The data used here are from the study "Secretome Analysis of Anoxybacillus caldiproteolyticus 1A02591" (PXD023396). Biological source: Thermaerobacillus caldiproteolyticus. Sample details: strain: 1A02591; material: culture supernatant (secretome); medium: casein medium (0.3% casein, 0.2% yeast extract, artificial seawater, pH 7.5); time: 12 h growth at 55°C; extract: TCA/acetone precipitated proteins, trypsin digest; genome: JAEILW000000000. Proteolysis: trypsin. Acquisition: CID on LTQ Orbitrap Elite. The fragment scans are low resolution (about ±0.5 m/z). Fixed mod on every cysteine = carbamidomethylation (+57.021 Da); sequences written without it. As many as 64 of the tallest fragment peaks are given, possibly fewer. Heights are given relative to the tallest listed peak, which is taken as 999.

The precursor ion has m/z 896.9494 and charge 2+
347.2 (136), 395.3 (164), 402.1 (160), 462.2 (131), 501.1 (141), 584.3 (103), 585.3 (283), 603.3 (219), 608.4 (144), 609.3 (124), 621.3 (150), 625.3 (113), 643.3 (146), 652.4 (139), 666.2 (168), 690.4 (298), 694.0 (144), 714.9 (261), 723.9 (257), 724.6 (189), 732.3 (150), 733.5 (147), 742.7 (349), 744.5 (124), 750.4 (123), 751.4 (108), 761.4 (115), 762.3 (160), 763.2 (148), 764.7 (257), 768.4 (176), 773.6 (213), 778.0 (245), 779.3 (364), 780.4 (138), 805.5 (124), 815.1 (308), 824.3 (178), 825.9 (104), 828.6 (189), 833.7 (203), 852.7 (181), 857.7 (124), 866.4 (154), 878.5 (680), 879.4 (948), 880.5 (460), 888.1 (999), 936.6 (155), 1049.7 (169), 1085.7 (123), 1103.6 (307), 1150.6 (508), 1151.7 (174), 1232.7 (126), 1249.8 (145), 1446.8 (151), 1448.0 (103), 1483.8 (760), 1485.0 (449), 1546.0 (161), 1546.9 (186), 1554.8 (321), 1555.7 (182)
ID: HTAPHVTLMDEVDVTK [99%]
Elemental formula: C77H125N21O26S
Theoretical neutral mass: 1791.8825 Da
Intensity explained: 45%
Backbone bonds with an ion: 12 of 15
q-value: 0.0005
Source protein: Dihydrolipoamide acetyltransferase component of pyruvate dehydrogenase complex (HNR31_000919, A0A7W0BZI2)
Measured neutral mass: 1791.884 Da
Peak identities:
y3	347.2
y4	462.2
y6	690.4
y7	805.5
y9	1049.7
y10	1150.6
y11	1249.8
y12++	694.0
y13	1483.8
y13++	742.7
y14	1554.8
y14++	778.0
y15++	828.6
b6	643.3
b7	744.5
b10	1103.6
b13	1446.8
b13++	723.9
b14++	773.6
b6-H2O or y11++	625.3
b11 or y11-NH3	1232.7
precursor-H2O++	888.1
y10 isotope	1151.7
y13 isotope	1485.0
y14 isotope	1555.7